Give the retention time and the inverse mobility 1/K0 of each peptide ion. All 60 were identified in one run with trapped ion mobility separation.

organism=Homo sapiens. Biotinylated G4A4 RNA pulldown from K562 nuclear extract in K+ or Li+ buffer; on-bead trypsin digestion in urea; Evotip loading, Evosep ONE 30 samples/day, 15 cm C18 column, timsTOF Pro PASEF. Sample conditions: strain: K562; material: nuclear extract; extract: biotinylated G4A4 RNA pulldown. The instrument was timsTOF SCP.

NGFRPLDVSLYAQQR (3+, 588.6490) RT 28.2 min; 1/K0 = 0.871
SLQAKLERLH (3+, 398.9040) RT 16.0 min; 1/K0 = 0.715
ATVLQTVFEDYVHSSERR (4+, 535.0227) RT 39.3 min; 1/K0 = 0.786
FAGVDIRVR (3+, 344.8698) RT 21.2 min; 1/K0 = 0.694
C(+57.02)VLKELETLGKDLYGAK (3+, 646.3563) RT 37.4 min; 1/K0 = 0.924
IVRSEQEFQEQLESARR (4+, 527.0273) RT 21.0 min; 1/K0 = 0.804
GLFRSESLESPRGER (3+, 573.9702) RT 17.0 min; 1/K0 = 0.848
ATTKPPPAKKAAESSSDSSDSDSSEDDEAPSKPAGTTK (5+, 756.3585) RT 7.6 min; 1/K0 = 0.920
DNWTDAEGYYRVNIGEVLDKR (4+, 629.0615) RT 35.0 min; 1/K0 = 0.896
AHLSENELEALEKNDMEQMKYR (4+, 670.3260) RT 25.5 min; 1/K0 = 0.930
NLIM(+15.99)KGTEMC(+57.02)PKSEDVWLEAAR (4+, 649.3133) RT 27.0 min; 1/K0 = 0.903
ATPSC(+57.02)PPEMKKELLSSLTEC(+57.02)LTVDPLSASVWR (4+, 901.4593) RT 42.0 min; 1/K0 = 1.052
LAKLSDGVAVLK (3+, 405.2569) RT 21.2 min; 1/K0 = 0.778
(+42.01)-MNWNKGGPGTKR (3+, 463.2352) RT 16.1 min; 1/K0 = 0.741
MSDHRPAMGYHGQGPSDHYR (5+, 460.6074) RT 11.6 min; 1/K0 = 0.795
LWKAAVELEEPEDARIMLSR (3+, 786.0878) RT 31.0 min; 1/K0 = 1.044
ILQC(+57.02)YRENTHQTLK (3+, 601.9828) RT 12.9 min; 1/K0 = 0.839
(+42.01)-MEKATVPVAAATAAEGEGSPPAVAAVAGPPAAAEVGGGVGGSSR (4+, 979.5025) RT 32.1 min; 1/K0 = 1.204
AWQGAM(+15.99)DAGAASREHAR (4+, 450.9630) RT 11.3 min; 1/K0 = 0.754
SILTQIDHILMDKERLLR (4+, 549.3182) RT 41.4 min; 1/K0 = 0.814
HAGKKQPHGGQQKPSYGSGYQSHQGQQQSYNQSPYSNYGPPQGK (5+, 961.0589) RT 13.1 min; 1/K0 = 1.009
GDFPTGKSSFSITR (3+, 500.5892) RT 21.2 min; 1/K0 = 0.758
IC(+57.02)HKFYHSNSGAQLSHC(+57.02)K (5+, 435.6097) RT 9.2 min; 1/K0 = 0.773
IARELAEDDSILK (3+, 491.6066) RT 20.7 min; 1/K0 = 0.830
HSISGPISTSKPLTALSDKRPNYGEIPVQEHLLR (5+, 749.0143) RT 24.8 min; 1/K0 = 1.009
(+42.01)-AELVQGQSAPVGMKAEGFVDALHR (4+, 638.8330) RT 34.2 min; 1/K0 = 0.912
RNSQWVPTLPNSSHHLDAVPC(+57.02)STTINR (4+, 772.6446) RT 23.0 min; 1/K0 = 0.973
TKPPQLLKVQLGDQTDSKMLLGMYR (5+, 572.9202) RT 30.3 min; 1/K0 = 0.888
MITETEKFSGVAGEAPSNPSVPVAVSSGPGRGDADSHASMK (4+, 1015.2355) RT 22.2 min; 1/K0 = 1.141
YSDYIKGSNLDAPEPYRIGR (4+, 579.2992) RT 22.9 min; 1/K0 = 0.887
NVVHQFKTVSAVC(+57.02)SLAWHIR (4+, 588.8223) RT 27.8 min; 1/K0 = 0.897
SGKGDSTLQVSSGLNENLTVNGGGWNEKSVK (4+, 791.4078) RT 24.2 min; 1/K0 = 1.001
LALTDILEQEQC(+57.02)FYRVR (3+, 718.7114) RT 40.7 min; 1/K0 = 0.921
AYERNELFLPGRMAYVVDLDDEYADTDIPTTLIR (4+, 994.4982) RT 41.9 min; 1/K0 = 1.024
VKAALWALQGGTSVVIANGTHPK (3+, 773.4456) RT 27.8 min; 1/K0 = 1.078
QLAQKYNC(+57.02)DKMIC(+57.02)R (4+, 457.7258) RT 13.9 min; 1/K0 = 0.795
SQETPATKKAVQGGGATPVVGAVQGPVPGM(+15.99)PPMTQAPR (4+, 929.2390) RT 20.6 min; 1/K0 = 1.070
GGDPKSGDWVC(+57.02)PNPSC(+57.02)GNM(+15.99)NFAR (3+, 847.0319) RT 20.9 min; 1/K0 = 0.897
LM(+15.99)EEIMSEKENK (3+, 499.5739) RT 13.9 min; 1/K0 = 0.806
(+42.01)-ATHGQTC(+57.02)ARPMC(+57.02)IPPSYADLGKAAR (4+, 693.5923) RT 22.1 min; 1/K0 = 0.961
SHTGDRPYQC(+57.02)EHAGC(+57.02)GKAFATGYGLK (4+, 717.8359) RT 15.3 min; 1/K0 = 0.967
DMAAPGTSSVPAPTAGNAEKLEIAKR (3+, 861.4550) RT 20.8 min; 1/K0 = 1.052
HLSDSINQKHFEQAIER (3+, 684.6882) RT 18.3 min; 1/K0 = 0.932
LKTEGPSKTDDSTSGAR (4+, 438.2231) RT 6.6 min; 1/K0 = 0.711
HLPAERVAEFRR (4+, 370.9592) RT 14.0 min; 1/K0 = 0.693
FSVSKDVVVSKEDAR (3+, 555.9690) RT 16.1 min; 1/K0 = 0.863
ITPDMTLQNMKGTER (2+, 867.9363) RT 20.6 min; 1/K0 = 1.095
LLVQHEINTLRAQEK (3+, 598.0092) RT 20.8 min; 1/K0 = 0.863
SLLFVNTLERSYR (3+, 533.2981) RT 31.7 min; 1/K0 = 0.783
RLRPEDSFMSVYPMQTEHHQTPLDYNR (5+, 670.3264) RT 24.9 min; 1/K0 = 0.940
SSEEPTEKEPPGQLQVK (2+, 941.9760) RT 14.2 min; 1/K0 = 1.096
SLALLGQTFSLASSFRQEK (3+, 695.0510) RT 39.3 min; 1/K0 = 0.961
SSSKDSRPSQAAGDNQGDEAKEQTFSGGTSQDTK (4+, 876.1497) RT 10.6 min; 1/K0 = 0.920
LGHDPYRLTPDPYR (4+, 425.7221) RT 18.5 min; 1/K0 = 0.759
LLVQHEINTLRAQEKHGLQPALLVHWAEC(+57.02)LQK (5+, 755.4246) RT 35.3 min; 1/K0 = 1.014
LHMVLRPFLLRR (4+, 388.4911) RT 25.1 min; 1/K0 = 0.725
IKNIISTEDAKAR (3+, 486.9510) RT 13.3 min; 1/K0 = 0.807
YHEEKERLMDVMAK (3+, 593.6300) RT 16.6 min; 1/K0 = 0.882
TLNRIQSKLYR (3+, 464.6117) RT 14.0 min; 1/K0 = 0.782
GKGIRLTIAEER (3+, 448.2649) RT 15.8 min; 1/K0 = 0.738